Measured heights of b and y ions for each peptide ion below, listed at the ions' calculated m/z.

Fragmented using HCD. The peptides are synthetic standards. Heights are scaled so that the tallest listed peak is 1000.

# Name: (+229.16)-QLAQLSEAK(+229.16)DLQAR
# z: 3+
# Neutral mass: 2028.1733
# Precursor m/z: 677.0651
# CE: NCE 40
# m/z, height, annotation
175.119, 490, y1+
246.156, 110, y2+
358.229, 830, b1+
374.215, 90, y3+
471.313, 480, b2+
480.295, 20, y6++
487.299, 1000, y4+
515.814, 170, y7++
542.350, 500, b3+
580.335, 30, y8++
602.326, 120, y5+
623.851, 70, y9++
670.409, 530, b4+
680.393, 60, y10++
714.435, 70, b9++
744.423, 60, y11++
771.948, 370, b10++
779.941, 150, y12++
783.493, 150, b5+
828.490, 60, b11++
836.483, 170, y13++
870.525, 80, b6+
892.520, 80, b12++
928.038, 110, b13++
959.584, 40, y6+
999.567, 80, b7+
1030.621, 80, y7+
1070.604, 60, b8+
1159.663, 50, y8+
1246.695, 150, y9+
1359.779, 90, y10+
1487.838, 40, y11+
1558.875, 50, y12+
1671.959, 20, y13+

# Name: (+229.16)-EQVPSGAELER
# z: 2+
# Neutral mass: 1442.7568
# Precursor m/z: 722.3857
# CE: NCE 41
# m/z, height, annotation
175.119, 620, y1+
304.162, 70, y2+
359.213, 480, b1+
417.246, 220, y3+
487.271, 1000, b2+
546.288, 20, y4+
586.340, 620, b3+
617.325, 30, y5+
674.347, 70, y6+
683.393, 20, b4+
761.379, 60, y7+
770.425, 50, b5+
827.446, 140, b6+
858.432, 610, y8+
898.483, 130, b7+
957.500, 120, y9+
1027.526, 190, b8+
1085.559, 150, y10+
1140.610, 30, b9+
1269.652, 70, b10+

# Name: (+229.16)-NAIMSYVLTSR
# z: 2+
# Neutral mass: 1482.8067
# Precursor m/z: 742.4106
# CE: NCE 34
# m/z, height, annotation
175.119, 650, y1+
344.213, 900, b1+
363.199, 120, y3+
415.250, 880, b2+
476.283, 180, y4+
528.334, 990, b3+
575.351, 120, y5+
659.375, 460, b4+
738.414, 230, y6+
746.407, 550, b5+
825.446, 320, y7+
909.470, 780, b6+
956.487, 1000, y8+
1008.539, 840, b7+
1069.571, 660, y9+
1121.623, 440, b8+
1140.608, 710, y10+
1222.670, 130, b9+

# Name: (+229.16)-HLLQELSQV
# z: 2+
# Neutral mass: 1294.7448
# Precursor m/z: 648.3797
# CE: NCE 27
# m/z, height, annotation
246.145, 210, y2+
333.177, 240, y3+
361.232, 110, b4++
367.229, 50, b1+
425.753, 1000, b5++
446.261, 40, y4+
480.313, 80, b2+
482.295, 590, b6++
525.811, 360, b7++
575.304, 20, y5+
589.840, 340, b8++
593.397, 190, b3+
703.362, 20, y6+
721.456, 180, b4+
850.498, 340, b5+
963.582, 510, b6+
1050.615, 300, b7+
1178.673, 10, b8+

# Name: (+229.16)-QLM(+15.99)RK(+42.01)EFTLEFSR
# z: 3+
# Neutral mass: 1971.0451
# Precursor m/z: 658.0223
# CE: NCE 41
# m/z, height, annotation
120.081, 1000, F immonium
175.119, 990, y1+
262.151, 130, y2+
358.229, 840, b1+
409.219, 820, y3+
471.313, 490, b2+
537.302, 60, b6++
538.262, 370, y4+
610.837, 60, b7++
618.348, 80, b3+
651.346, 540, y5+
661.360, 80, b8++
677.859, 120, y10++
752.394, 640, y6+
774.449, 210, b4+
782.424, 90, b10++
899.462, 740, y7+
1028.505, 380, y8+
1198.610, 270, y9+